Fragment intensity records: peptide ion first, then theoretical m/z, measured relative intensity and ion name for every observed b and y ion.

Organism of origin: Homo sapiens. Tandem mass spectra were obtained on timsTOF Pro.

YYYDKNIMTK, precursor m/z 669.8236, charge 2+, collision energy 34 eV
248.160 -> 89 <y2>
327.134 -> 94 <b2>
379.201 -> 92 <y3>
492.285 -> 43 <y4>
606.328 -> 51 <y5>
734.423 -> 45 <y6>
849.450 -> 51 <y7>
960.446 -> 19 <b7>
1012.513 -> 100 <y8>
1175.577 -> 23 <y9>

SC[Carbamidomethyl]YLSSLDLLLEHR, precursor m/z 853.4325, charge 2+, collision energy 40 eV
175.119 -> 8 <y1>
248.070 -> 65 <b2>
312.178 -> 39 <y2>
411.133 -> 100 <b3>
441.220 -> 52 <y3>
524.217 -> 42 <b4>
554.305 -> 47 <y4>
611.249 -> 23 <b5>
667.389 -> 61 <y5>
780.473 -> 39 <y6>
895.500 -> 49 <y7>
926.392 -> 59 <b8>
1008.584 -> 41 <y8>
1039.476 -> 21 <b9>
1095.616 -> 37 <y9>
1182.648 -> 33 <y10>
1295.732 -> 28 <y11>
1394.687 -> 19 <b12>
1458.795 -> 43 <y12>

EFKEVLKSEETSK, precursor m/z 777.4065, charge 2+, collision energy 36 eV
464.235 -> 61 <y4>
633.324 -> 99 <b5>
680.310 -> 63 <y6>
808.405 -> 19 <y7>
874.503 -> 53 <b7>
921.489 -> 77 <y8>
1020.557 -> 67 <y9>
1090.578 -> 57 <b9>
1149.600 -> 13 <y10>
1219.620 -> 100 <b10>
1277.695 -> 17 <y11>

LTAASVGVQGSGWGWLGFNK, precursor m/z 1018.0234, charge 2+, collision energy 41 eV
357.213 -> 80 <b4>
408.224 -> 79 <y3>
444.245 -> 56 <b5>
465.246 -> 100 <y4>
543.314 -> 73 <b6>
578.330 -> 83 <y5>
600.335 -> 50 <b7>
699.404 -> 100 <b8>
764.409 -> 67 <y6>
821.430 -> 68 <y7>
827.462 -> 74 <b9>
884.484 -> 52 <b10>
1007.510 -> 33 <y8>
1028.537 -> 35 <b12>
1064.531 -> 55 <y9>
1151.563 -> 15 <y10>
1208.585 -> 48 <y11>
1214.616 -> 71 <b13>
1336.643 -> 44 <y12>
1435.712 -> 61 <y13>
1457.717 -> 39 <b15>
1492.733 -> 38 <y14>
1627.823 -> 80 <b17>